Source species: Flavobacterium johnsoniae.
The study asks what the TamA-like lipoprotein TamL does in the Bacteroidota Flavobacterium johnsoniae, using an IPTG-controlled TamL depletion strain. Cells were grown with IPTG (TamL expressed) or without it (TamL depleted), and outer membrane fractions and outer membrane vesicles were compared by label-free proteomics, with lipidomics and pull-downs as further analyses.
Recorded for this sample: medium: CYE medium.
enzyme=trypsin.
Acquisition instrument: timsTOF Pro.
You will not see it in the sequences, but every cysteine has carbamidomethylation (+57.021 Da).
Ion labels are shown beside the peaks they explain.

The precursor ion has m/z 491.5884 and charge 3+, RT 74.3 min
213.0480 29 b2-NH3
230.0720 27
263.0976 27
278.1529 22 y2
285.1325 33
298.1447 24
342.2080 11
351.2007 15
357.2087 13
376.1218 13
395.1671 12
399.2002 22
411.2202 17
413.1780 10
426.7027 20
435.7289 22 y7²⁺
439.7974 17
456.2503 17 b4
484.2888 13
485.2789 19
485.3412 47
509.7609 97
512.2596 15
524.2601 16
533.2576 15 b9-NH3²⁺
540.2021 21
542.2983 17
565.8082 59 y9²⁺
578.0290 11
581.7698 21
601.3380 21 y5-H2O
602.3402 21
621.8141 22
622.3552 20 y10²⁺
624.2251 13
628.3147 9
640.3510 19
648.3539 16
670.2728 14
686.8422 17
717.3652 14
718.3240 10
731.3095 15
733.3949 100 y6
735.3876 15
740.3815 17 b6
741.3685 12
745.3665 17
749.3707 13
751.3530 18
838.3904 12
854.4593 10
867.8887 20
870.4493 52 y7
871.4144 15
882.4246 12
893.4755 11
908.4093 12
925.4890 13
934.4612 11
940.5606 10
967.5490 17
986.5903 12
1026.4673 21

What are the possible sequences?
DNLLFHNIDLMK, 99%

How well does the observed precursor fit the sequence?
Against the calculated m/z of 491.5904, the error is -4.0 ppm.